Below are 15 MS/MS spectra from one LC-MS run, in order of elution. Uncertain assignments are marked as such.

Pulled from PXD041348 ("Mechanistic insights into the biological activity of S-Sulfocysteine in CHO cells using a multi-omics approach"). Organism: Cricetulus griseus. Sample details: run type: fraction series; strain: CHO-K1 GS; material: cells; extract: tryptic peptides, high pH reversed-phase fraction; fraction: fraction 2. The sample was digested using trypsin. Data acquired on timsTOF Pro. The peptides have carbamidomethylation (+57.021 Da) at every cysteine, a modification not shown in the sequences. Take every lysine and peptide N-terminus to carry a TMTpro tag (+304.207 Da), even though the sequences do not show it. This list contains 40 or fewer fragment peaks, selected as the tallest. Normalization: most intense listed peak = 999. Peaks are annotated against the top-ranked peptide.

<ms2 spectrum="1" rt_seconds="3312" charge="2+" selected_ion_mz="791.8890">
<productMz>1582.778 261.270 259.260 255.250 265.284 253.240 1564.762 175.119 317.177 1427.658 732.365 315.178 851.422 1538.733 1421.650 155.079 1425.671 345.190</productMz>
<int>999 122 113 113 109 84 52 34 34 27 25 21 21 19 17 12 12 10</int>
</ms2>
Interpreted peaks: 175.119: y_1, 732.365: y_8, 851.422: b_5, 1582.778: precursor
Sequence: GTWSDTSSGGPAR
Conf.: uncertain
Other possibilities: none
Precursor neutral mass: 1581.763 Da

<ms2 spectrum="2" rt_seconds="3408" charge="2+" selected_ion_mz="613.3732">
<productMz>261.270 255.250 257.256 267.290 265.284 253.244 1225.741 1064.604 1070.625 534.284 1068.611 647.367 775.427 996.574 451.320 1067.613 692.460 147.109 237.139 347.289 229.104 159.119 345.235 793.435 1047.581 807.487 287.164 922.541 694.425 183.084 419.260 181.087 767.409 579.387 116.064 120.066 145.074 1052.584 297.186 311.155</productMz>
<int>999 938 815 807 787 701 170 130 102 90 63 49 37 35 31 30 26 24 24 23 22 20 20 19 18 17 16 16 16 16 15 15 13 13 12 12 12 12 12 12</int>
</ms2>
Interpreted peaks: 451.320: y_1, 579.387: y_3, 692.460: y_4, 807.487: y_5, 419.260: b_2, 534.284: b_3, 647.367: b_4, 775.427: b_6, 1225.741: precursor
Sequence: GGDLGAK
Conf.: outside chance
Other possibilities: none
Precursor neutral mass: 1224.732 Da

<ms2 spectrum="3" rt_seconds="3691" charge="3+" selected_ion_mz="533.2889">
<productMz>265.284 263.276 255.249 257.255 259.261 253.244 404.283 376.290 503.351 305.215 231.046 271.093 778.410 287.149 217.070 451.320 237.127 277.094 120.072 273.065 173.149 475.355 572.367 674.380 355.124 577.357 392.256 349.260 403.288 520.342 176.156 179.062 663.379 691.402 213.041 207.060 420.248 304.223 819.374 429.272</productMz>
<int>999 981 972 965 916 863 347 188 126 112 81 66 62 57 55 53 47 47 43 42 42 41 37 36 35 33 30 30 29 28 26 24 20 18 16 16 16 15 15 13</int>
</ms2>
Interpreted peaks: 451.320: y_1, 520.342: y_2, 577.357: y_3, 691.402: y_4, 404.283: b_1, 503.351: b_2, 663.379: b_3, 778.410: b_4, 674.380: y_4-NH3, 376.290: a_1, 475.355: a_2, 305.215: cleaved tag
Sequence: VVCDENGS[-18.0106]K
Conf.: uncertain
Other possibilities: none
Precursor neutral mass: 1596.845 Da

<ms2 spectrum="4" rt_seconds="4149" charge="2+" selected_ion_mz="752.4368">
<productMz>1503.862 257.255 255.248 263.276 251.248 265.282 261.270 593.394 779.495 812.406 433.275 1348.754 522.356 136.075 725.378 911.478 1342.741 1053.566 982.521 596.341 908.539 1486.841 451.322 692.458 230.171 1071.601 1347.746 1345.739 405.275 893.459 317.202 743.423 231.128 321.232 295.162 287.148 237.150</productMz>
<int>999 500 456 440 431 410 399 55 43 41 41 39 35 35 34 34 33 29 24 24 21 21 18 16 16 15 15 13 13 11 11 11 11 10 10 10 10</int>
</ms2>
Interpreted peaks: 451.322: y_1, 522.356: y_2, 593.394: y_3, 692.458: y_4, 779.495: y_5, 908.539: y_6, 1071.601: y_7, 433.275: b_1, 596.341: b_2, 725.378: b_3, 812.406: b_4, 911.478: b_5, 982.521: b_6, 1053.566: b_7, 893.459: b_5-H2O, 405.275: a_1, 743.423: precursor-H2O(2+), 1503.862: precursor, 136.075: Y immonium
Sequence: QYESVAAK
Conf.: probable
Other possibilities: none
Precursor neutral mass: 1502.859 Da

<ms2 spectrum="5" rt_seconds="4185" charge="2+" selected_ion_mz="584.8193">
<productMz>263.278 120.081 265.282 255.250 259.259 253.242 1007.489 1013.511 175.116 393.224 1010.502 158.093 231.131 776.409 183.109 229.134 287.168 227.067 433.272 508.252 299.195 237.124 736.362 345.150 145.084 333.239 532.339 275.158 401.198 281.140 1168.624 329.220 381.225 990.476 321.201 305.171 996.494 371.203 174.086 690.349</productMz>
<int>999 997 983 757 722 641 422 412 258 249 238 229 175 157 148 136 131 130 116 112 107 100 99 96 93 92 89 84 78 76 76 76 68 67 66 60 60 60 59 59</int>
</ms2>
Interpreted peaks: 175.116: y_1, 393.224: y_3, 508.252: y_4, 736.362: y_6, 433.272: b_1, 532.339: b_2, 776.409: b_4, 158.093: y_1-NH3, 1168.624: precursor, 120.081: F immonium
Sequence: QVEDAFR
Conf.: secure
Other possibilities: none
Precursor neutral mass: 1167.624 Da

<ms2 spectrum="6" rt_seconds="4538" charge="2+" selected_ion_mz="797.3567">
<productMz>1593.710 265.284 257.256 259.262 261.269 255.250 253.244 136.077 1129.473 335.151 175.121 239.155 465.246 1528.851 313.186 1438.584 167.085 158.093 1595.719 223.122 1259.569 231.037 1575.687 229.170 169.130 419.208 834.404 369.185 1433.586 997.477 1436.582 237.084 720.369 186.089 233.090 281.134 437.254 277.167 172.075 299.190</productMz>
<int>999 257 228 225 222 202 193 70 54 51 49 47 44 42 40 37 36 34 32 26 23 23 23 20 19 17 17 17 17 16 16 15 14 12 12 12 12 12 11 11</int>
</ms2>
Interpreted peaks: 175.121: y_1, 335.151: y_2, 1129.473: y_9, 465.246: b_1, 720.369: b_4, 834.404: b_5, 997.477: b_6, 1259.569: b_8, 158.093: y_1-NH3, 437.254: a_1, 1593.710: precursor, 136.077: Y immonium
Sequence: CPSANYFDCR
Conf.: probable
Other possibilities: none
Precursor neutral mass: 1592.699 Da

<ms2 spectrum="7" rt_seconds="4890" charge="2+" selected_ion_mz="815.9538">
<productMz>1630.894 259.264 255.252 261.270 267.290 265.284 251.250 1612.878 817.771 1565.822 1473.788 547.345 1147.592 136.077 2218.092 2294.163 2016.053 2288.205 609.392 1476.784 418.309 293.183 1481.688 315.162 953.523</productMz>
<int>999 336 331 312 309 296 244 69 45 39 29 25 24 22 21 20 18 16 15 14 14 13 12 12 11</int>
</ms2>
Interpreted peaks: 609.392: y_3, 953.523: y_7, 547.345: b_2, 1630.894: precursor
Sequence: LEMESGASAK
Conf.: favoured
Other possibilities: none
Precursor neutral mass: 1629.893 Da

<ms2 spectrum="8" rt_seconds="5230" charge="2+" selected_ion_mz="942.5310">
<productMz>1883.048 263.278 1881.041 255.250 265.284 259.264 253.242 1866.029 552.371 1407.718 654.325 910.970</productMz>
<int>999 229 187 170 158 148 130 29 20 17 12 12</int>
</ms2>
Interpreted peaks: 552.371: y_2
Sequence: ALEQQEESITK
Conf.: uncertain
Other possibilities: none
Precursor neutral mass: 1883.047 Da

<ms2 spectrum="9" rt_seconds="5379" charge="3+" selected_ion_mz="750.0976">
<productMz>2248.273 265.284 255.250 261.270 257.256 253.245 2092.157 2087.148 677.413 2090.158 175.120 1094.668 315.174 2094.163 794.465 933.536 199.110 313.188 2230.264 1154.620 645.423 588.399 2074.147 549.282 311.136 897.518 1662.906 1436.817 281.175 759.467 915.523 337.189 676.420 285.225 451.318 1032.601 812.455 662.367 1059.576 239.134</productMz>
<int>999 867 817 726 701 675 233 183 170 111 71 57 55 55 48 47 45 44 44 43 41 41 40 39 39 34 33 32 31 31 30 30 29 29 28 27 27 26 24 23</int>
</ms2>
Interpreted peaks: 175.120: y_1, 812.455: y_7, 1154.620: y_11, 549.282: b_2, 662.367: b_3, 1094.668: b_4, 1436.817: b_8, 1662.906: b_10, 2074.147: b_14, 794.465: y_7-H2O, 2248.273: precursor
Sequence: DEIKPSSAPELQAVR
Conf.: favoured
Other possibilities: none
Precursor neutral mass: 2247.271 Da

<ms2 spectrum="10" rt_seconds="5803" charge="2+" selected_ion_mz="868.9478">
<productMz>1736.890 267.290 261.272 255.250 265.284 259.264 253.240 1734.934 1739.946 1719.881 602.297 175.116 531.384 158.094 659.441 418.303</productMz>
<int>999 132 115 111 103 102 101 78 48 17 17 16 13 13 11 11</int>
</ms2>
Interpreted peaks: 175.116: y_1, 602.297: y_5, 418.303: b_1, 531.384: b_2, 659.441: b_3, 158.094: y_1-NH3, 1736.890: precursor
Sequence: LLQTMEDQGNQR
Conf.: probable
Other possibilities: none
Precursor neutral mass: 1735.881 Da

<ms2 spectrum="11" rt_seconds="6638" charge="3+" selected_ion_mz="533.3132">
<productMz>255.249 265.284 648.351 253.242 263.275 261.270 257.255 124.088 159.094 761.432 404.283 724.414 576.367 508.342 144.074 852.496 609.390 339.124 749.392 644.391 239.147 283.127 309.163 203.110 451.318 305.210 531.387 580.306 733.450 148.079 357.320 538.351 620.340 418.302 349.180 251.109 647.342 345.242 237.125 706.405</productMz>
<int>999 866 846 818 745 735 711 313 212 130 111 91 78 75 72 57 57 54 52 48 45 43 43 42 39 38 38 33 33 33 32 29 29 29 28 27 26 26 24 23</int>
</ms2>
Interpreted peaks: 451.318: y_1, 508.342: y_2, 609.390: y_3, 724.414: y_4, 404.283: b_1, 648.351: b_3, 761.432: b_4, 706.405: y_4-H2O
Sequence: VEDIIDTGK
Conf.: secure
Other possibilities: none
Precursor neutral mass: 1596.918 Da

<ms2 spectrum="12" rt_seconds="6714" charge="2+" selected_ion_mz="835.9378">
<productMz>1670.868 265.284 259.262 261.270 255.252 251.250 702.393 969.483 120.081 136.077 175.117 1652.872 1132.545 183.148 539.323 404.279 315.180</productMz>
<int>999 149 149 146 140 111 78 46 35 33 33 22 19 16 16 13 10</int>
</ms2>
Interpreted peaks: 175.117: y_1, 539.323: y_5, 702.393: y_6, 404.279: b_1, 969.483: b_6, 1132.545: b_7, 1670.868: precursor, 120.081: F immonium, 136.077: Y immonium
Sequence: VESFSDYPPLGR
Conf.: probable
Other possibilities: none
Precursor neutral mass: 1669.861 Da

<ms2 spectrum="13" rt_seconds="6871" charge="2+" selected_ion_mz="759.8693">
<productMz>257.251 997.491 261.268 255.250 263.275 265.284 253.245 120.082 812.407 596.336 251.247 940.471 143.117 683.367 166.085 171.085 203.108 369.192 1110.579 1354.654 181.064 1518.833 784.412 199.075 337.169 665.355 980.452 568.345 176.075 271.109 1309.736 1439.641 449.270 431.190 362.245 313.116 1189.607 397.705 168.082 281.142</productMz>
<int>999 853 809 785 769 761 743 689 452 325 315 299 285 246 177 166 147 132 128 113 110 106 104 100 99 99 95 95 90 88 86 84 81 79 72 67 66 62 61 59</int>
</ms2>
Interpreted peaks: 166.085: y_1, 449.270: b_2, 596.336: b_3, 683.367: b_4, 812.407: b_5, 940.471: b_6, 997.491: b_7, 1110.579: b_8, 665.355: b_4-H2O, 980.452: b_7-NH3, 568.345: a_3, 784.412: a_5, 120.082: F immonium
Sequence: GSFSEQGINEF
Conf.: secure
Other possibilities: none
Precursor neutral mass: 1517.724 Da

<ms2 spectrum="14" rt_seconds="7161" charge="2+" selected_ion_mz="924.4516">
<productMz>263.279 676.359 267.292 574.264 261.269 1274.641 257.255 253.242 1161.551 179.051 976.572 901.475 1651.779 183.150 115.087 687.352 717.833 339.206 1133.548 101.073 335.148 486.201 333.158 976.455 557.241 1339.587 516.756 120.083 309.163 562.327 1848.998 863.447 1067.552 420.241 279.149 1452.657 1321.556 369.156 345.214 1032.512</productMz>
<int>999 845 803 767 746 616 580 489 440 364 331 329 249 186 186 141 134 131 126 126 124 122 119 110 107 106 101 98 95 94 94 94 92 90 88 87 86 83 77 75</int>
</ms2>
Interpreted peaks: 179.051: y_1, 574.264: y_5, 687.352: y_6, 420.241: b_1, 676.359: b_3, 901.475: b_5, 1032.512: b_6, 1161.551: b_7, 1274.641: b_8, 557.241: y_5-NH3, 339.206: internal PLQ, 486.201: internal PQME
Sequence: DQQPQMELPLQGC
Conf.: secure
Other possibilities: none
Precursor neutral mass: 1846.889 Da

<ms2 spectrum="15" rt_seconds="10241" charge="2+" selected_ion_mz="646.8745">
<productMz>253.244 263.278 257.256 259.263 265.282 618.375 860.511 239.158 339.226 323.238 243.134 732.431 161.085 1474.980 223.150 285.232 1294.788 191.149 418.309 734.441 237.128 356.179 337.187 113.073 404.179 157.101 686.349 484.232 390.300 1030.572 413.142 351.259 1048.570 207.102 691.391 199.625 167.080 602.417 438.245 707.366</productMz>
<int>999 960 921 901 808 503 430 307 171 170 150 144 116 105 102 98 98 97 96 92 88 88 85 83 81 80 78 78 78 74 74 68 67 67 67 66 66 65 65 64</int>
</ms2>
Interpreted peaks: 618.375: b_3, 860.511: b_5, 1048.570: b_7, 1030.572: b_7-H2O, 390.300: a_1
Sequence: IAELEMGLL
Conf.: outside chance
Other possibilities: none
Precursor neutral mass: 1291.734 Da